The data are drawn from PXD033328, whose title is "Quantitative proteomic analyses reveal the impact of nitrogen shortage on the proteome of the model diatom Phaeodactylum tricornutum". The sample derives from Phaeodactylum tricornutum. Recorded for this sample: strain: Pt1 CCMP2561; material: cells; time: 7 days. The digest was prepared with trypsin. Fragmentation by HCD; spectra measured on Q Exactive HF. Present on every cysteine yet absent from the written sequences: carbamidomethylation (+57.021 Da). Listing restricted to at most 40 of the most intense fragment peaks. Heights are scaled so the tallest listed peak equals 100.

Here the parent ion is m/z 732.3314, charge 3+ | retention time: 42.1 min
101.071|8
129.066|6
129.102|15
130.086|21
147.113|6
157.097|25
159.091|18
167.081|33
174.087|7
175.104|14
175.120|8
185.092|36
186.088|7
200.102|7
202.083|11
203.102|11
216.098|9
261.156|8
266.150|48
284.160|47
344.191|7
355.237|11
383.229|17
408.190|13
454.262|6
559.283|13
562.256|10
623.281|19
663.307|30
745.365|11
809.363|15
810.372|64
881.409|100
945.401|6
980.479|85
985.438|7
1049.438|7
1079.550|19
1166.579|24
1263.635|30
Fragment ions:
147.11 → y1
261.16 → y2
408.19 → y3
623.28 → y5
809.36 → y6
202.08 → b2
945.40 → b10
129.10 → y1-H2O
130.09 → y1-NH3
344.19 → y3-CH4SO
559.28 → y5-CH4SO
745.37 → y6-CH4SO
1049.44 → y8-NH3
174.09 → a2
101.07 → imm(Q)
159.09 → imm(W)
First choice: NSGQQGSTANLAQEWSQM[+15.9949]NK
Estimated confidence: good, 90%
Alternative assignments: -
Formula: C88H139N29O35S | Calculated mass: 2193.9709 Da | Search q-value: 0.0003 | Protein: Uncharacterized protein (PHATR_46710, B5Y3J4) | Position in protein: 247-266 | Measured neutral mass: 2193.972 Da | Order not shown by the fragments: N1-S2, G3-N10, L11-E14, S16-Q17